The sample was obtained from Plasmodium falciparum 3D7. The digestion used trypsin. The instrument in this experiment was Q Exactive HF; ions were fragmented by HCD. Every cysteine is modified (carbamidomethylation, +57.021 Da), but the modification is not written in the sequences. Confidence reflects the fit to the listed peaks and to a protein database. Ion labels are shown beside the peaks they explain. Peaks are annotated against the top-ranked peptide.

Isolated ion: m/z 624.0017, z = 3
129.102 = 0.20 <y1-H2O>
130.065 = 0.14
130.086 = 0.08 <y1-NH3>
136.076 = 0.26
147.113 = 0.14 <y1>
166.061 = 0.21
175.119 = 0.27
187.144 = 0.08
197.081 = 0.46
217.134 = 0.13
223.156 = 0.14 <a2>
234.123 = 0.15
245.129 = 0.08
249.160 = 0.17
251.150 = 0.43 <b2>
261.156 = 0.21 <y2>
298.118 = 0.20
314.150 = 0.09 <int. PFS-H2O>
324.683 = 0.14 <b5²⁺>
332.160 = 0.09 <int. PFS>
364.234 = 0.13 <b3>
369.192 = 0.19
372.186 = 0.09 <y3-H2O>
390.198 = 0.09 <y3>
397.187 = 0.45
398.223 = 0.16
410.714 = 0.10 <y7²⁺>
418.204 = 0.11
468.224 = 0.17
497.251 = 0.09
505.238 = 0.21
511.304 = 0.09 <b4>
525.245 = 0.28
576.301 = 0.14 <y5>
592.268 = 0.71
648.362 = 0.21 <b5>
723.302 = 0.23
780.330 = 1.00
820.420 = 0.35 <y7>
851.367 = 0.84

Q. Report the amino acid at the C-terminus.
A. K, that is, lysine.

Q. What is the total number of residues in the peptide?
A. 16 residues in total.

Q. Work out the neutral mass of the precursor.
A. Result 1868.983 Da; calc: (m/z − 1.00728) × 3.

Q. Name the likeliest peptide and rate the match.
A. IHLFHLTSTPFSVENK
Certainty: almost certain